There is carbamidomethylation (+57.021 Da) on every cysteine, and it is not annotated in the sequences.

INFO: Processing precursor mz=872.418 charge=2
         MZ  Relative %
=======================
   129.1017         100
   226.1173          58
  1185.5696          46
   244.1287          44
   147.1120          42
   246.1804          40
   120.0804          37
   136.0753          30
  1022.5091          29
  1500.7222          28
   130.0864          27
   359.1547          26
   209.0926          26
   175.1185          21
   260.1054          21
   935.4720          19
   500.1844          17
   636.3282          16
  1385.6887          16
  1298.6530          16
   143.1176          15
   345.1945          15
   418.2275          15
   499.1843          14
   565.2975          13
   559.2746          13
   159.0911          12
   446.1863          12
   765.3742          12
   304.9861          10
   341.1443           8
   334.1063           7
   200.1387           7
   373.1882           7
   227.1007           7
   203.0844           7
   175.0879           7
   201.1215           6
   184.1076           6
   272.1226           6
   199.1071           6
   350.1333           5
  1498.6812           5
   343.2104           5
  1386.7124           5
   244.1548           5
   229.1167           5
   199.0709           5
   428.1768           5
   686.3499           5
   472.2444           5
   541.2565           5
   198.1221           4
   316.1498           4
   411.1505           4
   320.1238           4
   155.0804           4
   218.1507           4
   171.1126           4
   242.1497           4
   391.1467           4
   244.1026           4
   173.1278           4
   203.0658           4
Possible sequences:
1. DKN(deam)SIYSGLEAFGDVK (confidence 0.99)
Modified residues: deamidation on N3
Formula: C77H118N18O28
Matched intensity: 74%
Cleavages seen: 12 of 15
Residues whose order the peaks leave open: D1-K2, G8-L9, G13-D14
Peak identities: 120.0804 = F immonium, 129.1017 = y1-H2O+, 130.0864 = y1-NH3+, 136.0753 = Y immonium, 143.1176 = internal GL-CO, 147.1120 = y1+, 171.1126 = internal GL, 173.1278 = internal SI-CO, 201.1215 = internal SI, 203.0658 = internal N(deam)S, 226.1173 = b2-H2O+, 227.1007 = b2-NH3+, 244.1287 = b2+, 246.1804 = y2+, 272.1226 = internal GDV, 316.1498 = internal N(deam)SI, 320.1238 = internal FGD, 341.1443 = b3-H2O+, 359.1547 = b3+, 418.2275 = y4+, 428.1768 = b4-H2O+, 446.1863 = b4+, 541.2565 = b5-H2O+, 559.2746 = b5+, 565.2975 = y5+, 636.3282 = y6+, 765.3742 = y7+, 935.4720 = y9+, 1022.5091 = y10+, 1185.5696 = y11+, 1298.6530 = y12+, 1385.6887 = y13+, 1498.6812 = b14+, 1500.7222 = y14+

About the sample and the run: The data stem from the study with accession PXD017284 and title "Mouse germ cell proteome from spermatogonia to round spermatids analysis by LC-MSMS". The sample was taken from Mus musculus. Recorded for this sample: material: male germ cells; fraction: fraction 1. Digestion enzyme: trypsin. Spectra were recorded on Q Exactive HF using HCD fragmentation.